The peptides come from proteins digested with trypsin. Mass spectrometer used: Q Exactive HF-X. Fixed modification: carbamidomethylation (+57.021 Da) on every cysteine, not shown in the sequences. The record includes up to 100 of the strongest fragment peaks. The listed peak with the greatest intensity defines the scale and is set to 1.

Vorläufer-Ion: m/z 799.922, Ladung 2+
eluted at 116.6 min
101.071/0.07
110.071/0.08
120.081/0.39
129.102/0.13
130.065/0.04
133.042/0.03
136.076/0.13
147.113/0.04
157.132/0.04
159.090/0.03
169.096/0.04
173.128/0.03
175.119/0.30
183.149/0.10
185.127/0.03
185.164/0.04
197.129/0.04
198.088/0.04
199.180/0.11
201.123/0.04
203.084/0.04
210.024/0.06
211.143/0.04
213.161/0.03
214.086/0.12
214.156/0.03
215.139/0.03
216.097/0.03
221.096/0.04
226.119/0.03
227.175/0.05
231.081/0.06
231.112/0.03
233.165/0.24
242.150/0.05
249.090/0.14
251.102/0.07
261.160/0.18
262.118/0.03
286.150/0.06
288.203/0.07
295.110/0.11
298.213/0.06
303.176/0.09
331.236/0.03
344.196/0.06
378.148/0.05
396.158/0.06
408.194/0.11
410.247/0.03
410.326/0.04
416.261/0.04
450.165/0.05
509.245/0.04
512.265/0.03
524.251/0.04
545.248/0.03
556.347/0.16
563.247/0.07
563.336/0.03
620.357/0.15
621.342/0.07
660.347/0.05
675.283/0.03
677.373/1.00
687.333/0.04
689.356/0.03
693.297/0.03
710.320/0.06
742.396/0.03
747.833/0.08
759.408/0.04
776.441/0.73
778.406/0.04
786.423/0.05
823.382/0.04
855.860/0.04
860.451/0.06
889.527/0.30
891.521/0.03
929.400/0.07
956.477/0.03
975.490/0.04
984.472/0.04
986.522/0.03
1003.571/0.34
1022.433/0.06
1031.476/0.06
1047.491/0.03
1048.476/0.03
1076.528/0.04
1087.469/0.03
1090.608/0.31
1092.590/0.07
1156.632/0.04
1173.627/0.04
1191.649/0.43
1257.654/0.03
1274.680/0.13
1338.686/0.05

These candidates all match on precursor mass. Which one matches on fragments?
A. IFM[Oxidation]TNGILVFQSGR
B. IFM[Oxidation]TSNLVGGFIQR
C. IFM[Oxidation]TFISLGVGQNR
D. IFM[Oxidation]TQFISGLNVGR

IFM[Oxidation]TSNLVGGFIQR, candidate B.

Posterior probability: 0.99
Assigned peaks:
677.373,y6
776.441,y7
1191.649,y11
120.081,immonium F
1003.571,y9
1090.608,y10
889.527,y8
175.119,y1
233.165,a2
261.160,b2
620.357,y5
249.090,M[Oxidation]T internal
1274.680,y12-CH4SO
408.194,b3
295.110,FM[Oxidation] internal
303.176,y2
101.071,immonium Q
286.150,y2-NH3
231.081,M[Oxidation]T-H2O internal
710.320,b6
396.158,FM[Oxidation]T internal
344.196,b3-CH4SO
242.150,IQ internal
378.148,FM[Oxidation]T-H2O internal
450.165,M[Oxidation]TSN internal
660.347,y6-NH3
1338.686,y12
185.164,LV-CO internal
759.408,y7-NH3
416.261,y3
1173.627,y11-H2O
221.096,M[Oxidation]T-CO internal
509.245,b4
214.156,IQ-CO internal
693.297,b6-NH3
262.118,GGF internal
563.336,y4
213.161,LV internal